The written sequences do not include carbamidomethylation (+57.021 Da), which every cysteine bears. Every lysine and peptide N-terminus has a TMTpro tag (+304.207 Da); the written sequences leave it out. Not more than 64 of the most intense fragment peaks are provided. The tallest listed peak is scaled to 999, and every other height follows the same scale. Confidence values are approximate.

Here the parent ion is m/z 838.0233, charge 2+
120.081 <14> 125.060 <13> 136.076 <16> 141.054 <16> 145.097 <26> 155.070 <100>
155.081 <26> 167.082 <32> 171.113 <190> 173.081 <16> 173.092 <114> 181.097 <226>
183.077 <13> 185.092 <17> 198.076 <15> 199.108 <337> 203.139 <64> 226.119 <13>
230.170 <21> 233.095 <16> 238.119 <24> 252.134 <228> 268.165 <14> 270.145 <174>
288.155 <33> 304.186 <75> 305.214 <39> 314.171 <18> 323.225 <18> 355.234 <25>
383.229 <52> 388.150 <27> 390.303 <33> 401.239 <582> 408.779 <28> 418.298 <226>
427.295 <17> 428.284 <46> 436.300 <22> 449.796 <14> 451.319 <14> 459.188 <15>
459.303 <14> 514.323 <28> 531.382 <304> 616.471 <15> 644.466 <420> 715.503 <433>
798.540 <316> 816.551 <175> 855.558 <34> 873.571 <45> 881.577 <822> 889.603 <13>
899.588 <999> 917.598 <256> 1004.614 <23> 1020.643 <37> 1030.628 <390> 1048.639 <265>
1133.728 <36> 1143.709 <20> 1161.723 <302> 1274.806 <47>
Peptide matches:
1. IIIATTMLIPTAL (very high, 99%)
Modified residues: only the fixed ones; Monoisotopic mass: 1674.0326 Da; Error: -0.3 ppm; Bond coverage: 11 of 12; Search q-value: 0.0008; Termini: one end was not made by the enzyme; Order not fixed by the main ion series: A12-L13
Peak annotations: 145.097 is internal AT-CO; 155.081 is internal AT-H2O; 171.113 is internal PT-CO; 173.092 is internal AT; 181.097 is internal PT-H2O; 199.108 is internal PT; 203.139 is y2; 233.095 is internal TM; 252.134 is internal PTA-H2O; 270.145 is internal PTA; 304.186 is y3; 305.214 is tag ion; 383.229 is y4-H2O; 390.303 is a1; 401.239 is y4; 418.298 is b1; 514.323 is y5; 531.382 is b2; 616.471 is a3; 644.466 is b3; 715.503 is b4; 798.540 is b5-H2O; 816.551 is b5; 889.603 is a6; 899.588 is b6-H2O; 917.598 is b6; 1020.643 is a7; 1030.628 is b7-H2O; 1048.639 is b7; 1133.728 is a8; 1143.709 is b8-H2O; 1161.723 is b8; 1274.806 is b9

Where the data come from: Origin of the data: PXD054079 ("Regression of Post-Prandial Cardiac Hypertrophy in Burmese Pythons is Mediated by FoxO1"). The sample is from Python bivittatus. Sample details: material: heart ventricle tissue; mixed: pooled feeding timepoints (TMT multiplex). The proteins underwent trypsin digestion. What were the spectra measured on? Q Exactive HF-X. Peaks come from MaxQuant's processed lists, in which most multiply charged fragments are given as 1+.